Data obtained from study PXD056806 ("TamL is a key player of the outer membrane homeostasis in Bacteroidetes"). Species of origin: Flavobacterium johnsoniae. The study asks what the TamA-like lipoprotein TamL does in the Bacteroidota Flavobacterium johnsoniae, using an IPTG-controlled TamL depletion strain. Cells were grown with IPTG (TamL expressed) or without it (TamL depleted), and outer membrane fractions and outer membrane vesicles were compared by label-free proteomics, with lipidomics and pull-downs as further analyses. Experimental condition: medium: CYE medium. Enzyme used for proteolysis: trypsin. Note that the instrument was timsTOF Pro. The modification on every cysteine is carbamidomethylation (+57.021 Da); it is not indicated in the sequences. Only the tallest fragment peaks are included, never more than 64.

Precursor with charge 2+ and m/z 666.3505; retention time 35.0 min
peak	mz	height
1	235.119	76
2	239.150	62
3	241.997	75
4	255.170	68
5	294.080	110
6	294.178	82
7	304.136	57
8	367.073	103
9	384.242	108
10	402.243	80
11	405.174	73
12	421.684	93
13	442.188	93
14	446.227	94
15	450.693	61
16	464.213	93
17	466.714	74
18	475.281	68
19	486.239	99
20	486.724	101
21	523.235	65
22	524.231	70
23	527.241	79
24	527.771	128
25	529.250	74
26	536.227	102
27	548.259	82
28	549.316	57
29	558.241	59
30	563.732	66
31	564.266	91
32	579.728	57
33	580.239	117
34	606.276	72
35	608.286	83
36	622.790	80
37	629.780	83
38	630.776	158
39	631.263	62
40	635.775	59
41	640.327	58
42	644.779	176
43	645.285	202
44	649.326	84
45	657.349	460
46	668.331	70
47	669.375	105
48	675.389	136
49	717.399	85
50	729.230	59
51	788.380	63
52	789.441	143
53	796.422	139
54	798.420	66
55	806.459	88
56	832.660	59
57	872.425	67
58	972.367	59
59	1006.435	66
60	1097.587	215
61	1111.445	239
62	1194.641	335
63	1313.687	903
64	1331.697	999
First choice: HPSTISSFNTLK, probability 90%
Error: -1.3 ppm; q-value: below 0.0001; Protein: Coenzyme A biosynthesis bifunctional protein CoaBC (coaBC, A0A1M5MB03); Protein positions: 134-145; Organism: Flavobacterium johnsoniae; Stretches of unproven order: S3-I5, S6-N9, T10-K12
Fragment ions:
796.422 → y7
1097.587 → y10
1194.641 → y11
235.119 → b2
486.239 → b9^2
657.349 → prec-H2O^2
1331.697 → prec